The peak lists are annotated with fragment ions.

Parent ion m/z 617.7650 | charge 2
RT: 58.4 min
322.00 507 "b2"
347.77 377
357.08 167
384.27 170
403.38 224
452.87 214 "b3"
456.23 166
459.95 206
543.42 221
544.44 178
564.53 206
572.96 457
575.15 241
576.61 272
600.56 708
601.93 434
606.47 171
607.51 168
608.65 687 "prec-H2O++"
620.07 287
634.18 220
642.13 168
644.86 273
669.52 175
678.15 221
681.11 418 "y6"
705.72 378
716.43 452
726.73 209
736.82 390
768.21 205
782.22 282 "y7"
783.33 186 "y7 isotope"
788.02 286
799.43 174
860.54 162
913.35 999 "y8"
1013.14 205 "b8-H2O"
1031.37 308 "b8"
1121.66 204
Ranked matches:
1) FC(pam)MTDYAQGK, 99%
Formula: C53H79N13O17S2 | Monoisotopic mass: 1233.5158 Da | Mass error: -0.3 ppm | Intensity explained: 32% | Cleavages seen: 4 of 9 | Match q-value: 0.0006 | Measured neutral mass: 1233.515 Da

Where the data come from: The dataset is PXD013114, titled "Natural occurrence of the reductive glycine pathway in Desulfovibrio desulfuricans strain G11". Source organism: Desulfovibrio falkowii. Sample conditions: strain: G11 (DSM 7057); material: cells; medium: heterotrophic (acetate/H2/CO2/sulphate); time: late exponential phase. The proteins had been digested by trypsin. The spectra come from LTQ Orbitrap, and fragmentation was by CID. Fragment masses are of low resolution, good to about 0.5 m/z.